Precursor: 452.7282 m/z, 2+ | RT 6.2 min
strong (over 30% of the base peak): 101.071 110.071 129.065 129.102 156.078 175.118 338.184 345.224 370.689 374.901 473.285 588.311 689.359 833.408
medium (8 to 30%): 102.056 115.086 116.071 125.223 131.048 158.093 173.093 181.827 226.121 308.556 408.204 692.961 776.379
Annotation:
175.118 → y1 +R
345.224 → y3 +AV
473.285 → y4 +Q
588.311 → y5 +D
689.359 → y6 +T
776.379 → y7 +S
833.408 → y8 +G
129.065 → b2 +AG
158.093 → y1-NH3
408.204 → y8-H2O^2
101.071 → a2
First choice: AGSTDQAVR
Posterior probability: 0.99
Monoisotopic mass: 903.4410 Da
Mass error: +0.9 ppm
Intensity explained: 55%
Bond coverage: 7 of 8
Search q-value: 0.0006
Neutral mass: 903.442 Da
Order not shown by the fragments: A7-V8

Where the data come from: The peptides result from digestion with trypsin. Acquired on Orbitrap Exploris 240 with HCD.